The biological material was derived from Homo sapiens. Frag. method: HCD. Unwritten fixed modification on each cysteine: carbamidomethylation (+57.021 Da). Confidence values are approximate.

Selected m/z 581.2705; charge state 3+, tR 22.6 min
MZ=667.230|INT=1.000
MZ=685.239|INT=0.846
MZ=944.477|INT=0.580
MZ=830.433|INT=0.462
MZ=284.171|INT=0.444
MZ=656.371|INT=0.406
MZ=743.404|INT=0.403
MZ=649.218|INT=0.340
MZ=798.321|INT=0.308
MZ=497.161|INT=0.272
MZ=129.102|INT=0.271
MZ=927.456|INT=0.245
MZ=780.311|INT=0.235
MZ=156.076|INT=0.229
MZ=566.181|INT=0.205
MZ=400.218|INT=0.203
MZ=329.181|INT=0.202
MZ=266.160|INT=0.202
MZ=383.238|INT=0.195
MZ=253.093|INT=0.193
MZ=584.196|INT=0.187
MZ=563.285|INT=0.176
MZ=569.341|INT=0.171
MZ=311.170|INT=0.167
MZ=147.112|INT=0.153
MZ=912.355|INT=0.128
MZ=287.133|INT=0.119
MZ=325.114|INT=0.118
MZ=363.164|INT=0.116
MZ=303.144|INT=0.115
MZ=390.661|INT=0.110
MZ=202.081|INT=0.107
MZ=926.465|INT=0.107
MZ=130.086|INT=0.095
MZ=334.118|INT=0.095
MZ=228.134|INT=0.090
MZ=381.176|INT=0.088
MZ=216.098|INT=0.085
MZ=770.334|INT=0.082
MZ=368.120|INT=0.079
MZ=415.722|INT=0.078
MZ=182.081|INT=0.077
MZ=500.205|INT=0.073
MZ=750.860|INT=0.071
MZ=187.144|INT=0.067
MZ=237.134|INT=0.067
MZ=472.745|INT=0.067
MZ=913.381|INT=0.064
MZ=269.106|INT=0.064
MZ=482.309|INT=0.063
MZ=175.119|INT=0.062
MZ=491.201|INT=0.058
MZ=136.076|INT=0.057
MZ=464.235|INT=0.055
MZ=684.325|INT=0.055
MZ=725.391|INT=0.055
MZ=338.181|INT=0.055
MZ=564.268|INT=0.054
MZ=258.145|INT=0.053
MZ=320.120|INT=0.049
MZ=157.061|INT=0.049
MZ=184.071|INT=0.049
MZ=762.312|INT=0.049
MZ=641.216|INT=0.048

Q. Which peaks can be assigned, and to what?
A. y1 = 147.112, y2 = 284.171, y3 = 383.238, y4 = 482.309, y5 = 569.341, y6 = 656.371, y7 = 743.404, y8 = 830.433, y8 2+ = 415.722, y9 = 944.477, y9 2+ = 472.745, b2 = 253.093, b3 = 368.120, b4 = 497.161, b5 = 584.196, b6 = 685.239, b7 = 798.321, b8 = 912.355, b9 2+ = 500.205, y1-H2O = 129.102, y1-NH3 = 130.086, y2-H2O = 266.160, y7-H2O = 725.391, y9-H2O = 926.465, y9-NH3 = 927.456, y9-NH3 2+ = 464.235, b5-H2O = 566.181, b6-H2O = 667.230, b6-H2O 2+ = 334.118, b7-H2O = 780.311, b7-H2O 2+ = 390.661, b9-H2O 2+ = 491.201, a7 = 770.334, internal NS-H2O = 184.071, internal NS = 202.081, internal IN = 228.134, internal VH = 237.134, internal TIN-H2O = 311.170, internal TIN = 329.181

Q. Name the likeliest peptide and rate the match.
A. HDDESTINSSSSVVHK (0.99)

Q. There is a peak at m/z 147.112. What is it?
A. m/z 147.112 = y1; the last residue (K), charge 1+.

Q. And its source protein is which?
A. Serine/threonine-protein kinase TAO3 (TAOK3, Q9H2K8), residues 382 to 397.

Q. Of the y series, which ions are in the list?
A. y1, y2, y3, y4, y5, y6, y7, y8 and y9.

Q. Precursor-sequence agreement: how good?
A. The calculated value is m/z 581.2711, and the resulting error is -1.0 ppm.